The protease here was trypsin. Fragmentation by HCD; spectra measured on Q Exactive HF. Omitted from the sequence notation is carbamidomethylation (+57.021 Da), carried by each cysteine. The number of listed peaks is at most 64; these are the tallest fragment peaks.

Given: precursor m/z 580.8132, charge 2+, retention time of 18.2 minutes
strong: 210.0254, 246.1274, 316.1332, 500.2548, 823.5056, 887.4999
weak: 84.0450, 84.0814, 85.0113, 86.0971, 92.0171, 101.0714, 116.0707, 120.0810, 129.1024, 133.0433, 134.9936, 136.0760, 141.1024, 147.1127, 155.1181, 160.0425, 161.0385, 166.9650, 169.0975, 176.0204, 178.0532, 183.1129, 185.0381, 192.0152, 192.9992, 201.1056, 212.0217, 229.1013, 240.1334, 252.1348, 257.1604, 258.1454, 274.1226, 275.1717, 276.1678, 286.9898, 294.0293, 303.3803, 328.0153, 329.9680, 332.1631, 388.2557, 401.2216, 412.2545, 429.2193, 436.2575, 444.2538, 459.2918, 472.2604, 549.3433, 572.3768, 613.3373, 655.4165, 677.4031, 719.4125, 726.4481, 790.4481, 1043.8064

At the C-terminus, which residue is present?
Residue: lysine (K).

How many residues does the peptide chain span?
Number of residues: 10.

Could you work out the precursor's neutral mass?
The value is 1159.612 Da, the product of (m/z − 1.00728) and 2.

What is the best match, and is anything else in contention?
1. CIPAM[Oxidation]IAIQK - secure, 99%

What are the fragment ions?
84.05 is Q-17 immonium, 84.08 is K-17 immonium, 86.10 is L/I immonium, 101.07 is Q immonium, 129.10 is y1-18, 133.04 is a1, 141.10 is internal-PA-28, 147.11 is y1, 169.10 is internal-PA, 246.13 is a2, 257.16 is y2-18, 258.15 is y2-17, 274.12 is b2, 275.17 is y2, 316.13 is internal-PAM[Oxidation], 332.16 is internal-AM[Oxidation]I, 388.26 is y3, 412.25 is y8-64(2+), 429.22 is internal-IPAM[Oxidation], 444.25 is y8(2+), 459.29 is y4, 500.25 is internal-PAM[Oxidation]IA, 572.38 is y5, 613.34 is internal-PAM[Oxidation]IAI, 655.42 is y6-64, 719.41 is y6, 726.45 is y7-64, 790.45 is y7, 823.51 is y8-64, 887.50 is y8

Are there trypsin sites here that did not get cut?
None were missed.

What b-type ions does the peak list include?
b2.

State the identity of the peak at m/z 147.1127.
The peak at m/z 147.1127 belongs to y1, i.e. the last residue (K), charge 1+.